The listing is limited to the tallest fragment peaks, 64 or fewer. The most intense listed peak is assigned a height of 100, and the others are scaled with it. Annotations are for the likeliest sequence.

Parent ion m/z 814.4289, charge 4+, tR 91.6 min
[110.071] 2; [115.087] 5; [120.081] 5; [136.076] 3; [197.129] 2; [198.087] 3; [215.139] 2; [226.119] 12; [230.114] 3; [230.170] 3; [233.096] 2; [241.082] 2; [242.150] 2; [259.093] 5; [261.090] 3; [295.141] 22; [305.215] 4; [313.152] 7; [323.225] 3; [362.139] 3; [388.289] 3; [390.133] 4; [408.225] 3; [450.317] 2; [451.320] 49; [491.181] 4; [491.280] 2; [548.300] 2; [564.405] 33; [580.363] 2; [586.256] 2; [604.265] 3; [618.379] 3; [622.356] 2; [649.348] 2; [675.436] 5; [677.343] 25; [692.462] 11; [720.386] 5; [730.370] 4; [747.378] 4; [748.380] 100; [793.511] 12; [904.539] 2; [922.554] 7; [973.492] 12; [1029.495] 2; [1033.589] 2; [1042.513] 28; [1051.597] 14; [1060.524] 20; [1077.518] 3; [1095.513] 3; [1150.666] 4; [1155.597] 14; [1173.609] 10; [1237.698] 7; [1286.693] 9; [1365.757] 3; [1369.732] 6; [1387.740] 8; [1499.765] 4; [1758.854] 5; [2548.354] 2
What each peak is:
- internal LT-18, 197.129
- internal LT, 215.139
- internal PQ, 226.119
- internal TQ, 230.114
- internal TM, 233.096
- internal EE-18, 241.082
- internal IQ, 242.150
- internal EE, 259.093
- internal ME, 261.090
- internal PQS-18, 295.141
- cleaved tag, 305.215
- internal PQS, 313.152
- internal TME, 362.139
- internal MEE, 390.133
- y1, 451.320
- internal TMEE, 491.181
- b2, 491.280
- b3, 548.300
- y2, 564.405
- a4, 649.348
- y3-17, 675.436
- b4, 677.343
- y3, 692.462
- a5, 720.386
- b5-18, 730.370
- b5, 748.380
- y4, 793.511
- y5-18, 904.539
- y5, 922.554
- b7, 973.492
- y6-18, 1033.589
- b8-18, 1042.513
- y6, 1051.597
- b8, 1060.524
- y7, 1150.666
- b9-18, 1155.597
- b9, 1173.609
- y8, 1237.698
- b10, 1286.693
- y9, 1365.757
- b11-18, 1369.732
- b11, 1387.740
- b14-18, 1758.854
Rank 1: [+304.2071]-GEGEAPQSLLTMEEIQSVEETQIK[+304.2071], near certain
Mods: a TMTpro tag on the N-terminus and a TMTpro tag on K24 | Monoisotopic mass: 3253.6885 Da | Mass error: -0.6 ppm | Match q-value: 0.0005 | Precursor neutral mass: 3253.686 Da

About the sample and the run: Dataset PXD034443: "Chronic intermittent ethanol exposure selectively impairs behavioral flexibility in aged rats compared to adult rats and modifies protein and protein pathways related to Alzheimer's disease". Material from Rattus norvegicus was analysed. Recorded for this sample: material: hippocampus; time: aged (70 weeks old at start); tmt mix: ethanol gavage and water gavage rats; fraction: 13. Digestion protease: trypsin. The mass spectrometer was Q Exactive HF.